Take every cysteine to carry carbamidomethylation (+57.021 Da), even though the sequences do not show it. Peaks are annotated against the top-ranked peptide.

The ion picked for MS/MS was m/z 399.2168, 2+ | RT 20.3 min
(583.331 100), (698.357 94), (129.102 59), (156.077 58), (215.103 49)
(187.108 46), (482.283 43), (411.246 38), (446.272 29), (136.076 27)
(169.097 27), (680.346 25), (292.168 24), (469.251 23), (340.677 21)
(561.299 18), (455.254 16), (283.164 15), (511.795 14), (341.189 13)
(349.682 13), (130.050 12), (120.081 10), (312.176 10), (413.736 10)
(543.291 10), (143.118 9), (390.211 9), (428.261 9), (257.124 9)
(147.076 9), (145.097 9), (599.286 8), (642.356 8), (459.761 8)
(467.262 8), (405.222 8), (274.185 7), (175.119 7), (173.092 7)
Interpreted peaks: y1 +H = 156.077 | y2 +R = 312.176 | y3 +V = 411.246 | y4 +A = 482.283 | y5 +T = 583.331 | y5++ = 292.168 | y6 +D = 698.357 | y6++ = 349.682 | b2 +VD = 215.103 | b6 = 642.356 | y5-H2O++ = 283.164 | y6-H2O = 680.346 | y6-H2O++ = 340.677 | a2 = 187.108 | p-H2O++ = 390.211 | int(TA-CO) = 145.097 | int(TA) = 173.092 | int(TAVR) = 428.261
What it could be:
- VDTAVRH | 0.99
Modifications: none
Molecular formula: C33H56N12O11
Cleavages seen: 6 of 6
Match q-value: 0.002
Protein: Small ribosomal subunit protein uS3 (RPS3, P23396)
Organism: Homo sapiens
Observed mass: 796.419 Da
Order taken from the database: none

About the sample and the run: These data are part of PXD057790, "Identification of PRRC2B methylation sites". Sampled organism(s): Homo sapiens. The study asks whether arginines in the RG-rich regions of the human RNA-binding protein PRRC2B are methylated. HA-tagged PRRC2B was immunoprecipitated from transfected HEK 293T cells, digested with chymotrypsin and analysed by LC-MS/MS to map methylated arginines. Sample conditions: strain: HEK 293T; extract: chymotrypsin digest. For digestion, chymotrypsin was used. Fragmentation was carried out by HCD, with Q Exactive as the instrument.